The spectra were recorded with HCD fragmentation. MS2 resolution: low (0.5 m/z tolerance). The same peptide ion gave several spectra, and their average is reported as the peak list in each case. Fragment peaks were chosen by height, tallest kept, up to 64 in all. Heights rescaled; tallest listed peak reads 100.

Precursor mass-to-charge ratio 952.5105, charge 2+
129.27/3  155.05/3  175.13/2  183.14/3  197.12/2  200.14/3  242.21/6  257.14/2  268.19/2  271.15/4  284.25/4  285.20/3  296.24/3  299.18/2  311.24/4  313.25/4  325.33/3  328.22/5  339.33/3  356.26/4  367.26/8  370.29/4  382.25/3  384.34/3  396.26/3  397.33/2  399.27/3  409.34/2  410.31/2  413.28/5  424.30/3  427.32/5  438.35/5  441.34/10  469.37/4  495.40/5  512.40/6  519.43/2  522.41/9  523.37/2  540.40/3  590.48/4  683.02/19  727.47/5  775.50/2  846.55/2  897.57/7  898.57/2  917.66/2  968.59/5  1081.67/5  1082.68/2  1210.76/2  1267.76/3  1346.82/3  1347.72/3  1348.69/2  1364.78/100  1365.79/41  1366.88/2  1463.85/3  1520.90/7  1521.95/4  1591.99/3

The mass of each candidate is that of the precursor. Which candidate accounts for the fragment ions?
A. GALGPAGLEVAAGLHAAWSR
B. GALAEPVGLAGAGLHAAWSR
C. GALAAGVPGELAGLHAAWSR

Candidate C, GALAAGVPGELAGLHAAWSR. Matched b and y ion counts: 11 for A, 12 for B and 20 for C.

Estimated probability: 0.99
Peak annotations: y13 at 1364.78, y13 isotope at 1365.79, y13++ at 683.02, b6 at 441.34, b7-H2O at 522.41, b5-NH3 at 367.26, y15 at 1520.90, y8 at 897.57, b3 at 242.21, a7 at 512.40, y9 at 968.59, y10 at 1081.67, a6 at 413.28, y6 at 727.47, b4 at 313.25, y15 isotope at 1521.95, a5 at 356.26, y5 at 590.48, b7 at 540.40, y16 at 1591.99, b4-NH3 at 296.24, y12 at 1267.76, b6-NH3 at 424.30, y13-NH3 at 1347.72, y13-H2O at 1346.82, b5 at 384.34, b2 at 129.27, y14 at 1463.85, y4 at 519.43, y8 isotope at 898.57, y10 isotope at 1082.68, y1 at 175.13, y11 at 1210.76, y13-NH3 isotope at 1348.69